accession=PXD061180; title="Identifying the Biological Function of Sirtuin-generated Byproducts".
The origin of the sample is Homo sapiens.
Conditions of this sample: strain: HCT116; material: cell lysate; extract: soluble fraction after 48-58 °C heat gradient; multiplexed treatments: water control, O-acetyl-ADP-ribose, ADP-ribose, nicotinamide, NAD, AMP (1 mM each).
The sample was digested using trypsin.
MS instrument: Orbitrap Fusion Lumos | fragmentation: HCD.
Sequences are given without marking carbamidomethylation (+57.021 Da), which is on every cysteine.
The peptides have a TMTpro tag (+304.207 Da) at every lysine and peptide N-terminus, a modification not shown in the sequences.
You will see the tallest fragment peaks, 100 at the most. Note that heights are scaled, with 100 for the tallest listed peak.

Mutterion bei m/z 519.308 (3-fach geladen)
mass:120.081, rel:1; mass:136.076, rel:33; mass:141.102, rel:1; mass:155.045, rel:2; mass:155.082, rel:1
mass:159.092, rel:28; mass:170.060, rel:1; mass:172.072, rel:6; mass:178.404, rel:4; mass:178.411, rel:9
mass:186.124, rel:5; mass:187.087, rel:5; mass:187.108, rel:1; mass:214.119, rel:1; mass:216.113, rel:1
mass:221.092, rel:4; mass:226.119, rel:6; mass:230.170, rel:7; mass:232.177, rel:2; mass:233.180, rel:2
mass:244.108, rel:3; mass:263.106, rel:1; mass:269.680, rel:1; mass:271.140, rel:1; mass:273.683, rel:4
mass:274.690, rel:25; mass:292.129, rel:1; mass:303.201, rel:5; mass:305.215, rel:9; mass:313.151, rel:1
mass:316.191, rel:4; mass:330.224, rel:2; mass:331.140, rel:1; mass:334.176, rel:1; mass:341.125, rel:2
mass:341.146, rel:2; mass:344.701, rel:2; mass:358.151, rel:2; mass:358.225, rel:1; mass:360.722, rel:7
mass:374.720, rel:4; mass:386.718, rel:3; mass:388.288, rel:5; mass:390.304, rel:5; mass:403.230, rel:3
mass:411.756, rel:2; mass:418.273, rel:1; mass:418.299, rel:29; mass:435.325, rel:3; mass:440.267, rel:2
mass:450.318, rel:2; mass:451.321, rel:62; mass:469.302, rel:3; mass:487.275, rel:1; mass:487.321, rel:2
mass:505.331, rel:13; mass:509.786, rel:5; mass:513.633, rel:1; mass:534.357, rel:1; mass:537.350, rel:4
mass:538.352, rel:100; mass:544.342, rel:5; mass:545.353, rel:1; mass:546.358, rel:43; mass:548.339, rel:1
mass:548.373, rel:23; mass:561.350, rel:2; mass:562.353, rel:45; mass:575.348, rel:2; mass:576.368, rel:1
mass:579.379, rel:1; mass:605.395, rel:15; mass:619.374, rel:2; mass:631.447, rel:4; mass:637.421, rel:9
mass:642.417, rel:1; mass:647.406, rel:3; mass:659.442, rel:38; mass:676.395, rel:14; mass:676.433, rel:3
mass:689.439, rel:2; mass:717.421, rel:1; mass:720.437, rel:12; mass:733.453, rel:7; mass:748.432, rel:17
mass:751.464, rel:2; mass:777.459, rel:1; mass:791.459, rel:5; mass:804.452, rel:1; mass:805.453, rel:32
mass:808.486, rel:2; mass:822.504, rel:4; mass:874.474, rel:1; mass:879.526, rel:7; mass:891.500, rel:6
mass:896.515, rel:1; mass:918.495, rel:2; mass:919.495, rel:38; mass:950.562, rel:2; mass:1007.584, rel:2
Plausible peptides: {"LSGWGNVSK": "99%"}
Calculated monoisotopic mass: 1554.9015 Da | Share of listed intensity explained: 56% | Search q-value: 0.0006 | Protein: GRB10-interacting GYF protein 2 (GIGYF2, Q6Y7W6) | Organism: Homo sapiens | Observed mass: 1554.902 Da | Order not shown by the fragments: none
Assigned peaks: y2 (538.35) | y1 (451.32) | b3 (562.35) | b6 (919.50) | b5 (805.45) | b1 (418.30) | imm. W (159.09) | b4 (748.43) | b2 (505.33) | a4 (720.44) | y3 (637.42) | cleaved tag (305.22) | y4-H2O (733.45) | int(GN) (172.07) | a6 (891.50) | a1 (390.30) | int(NV-CO) (186.12) | b3-H2O (544.34) | y5-NH3 (791.46) | int(GW) (244.11) | y4 (751.46) | y5 (808.49) | b2-H2O (487.32) | int(WGN) (358.15) | a5 (777.46) | int(GW-CO) (216.11) | a3 (534.36) | precursor-NH3+++ (513.63) | y2++ (269.68) | int(SGW) (331.14) | int(VS) (187.11) | int(GNV) (271.14) | int(NV) (214.12)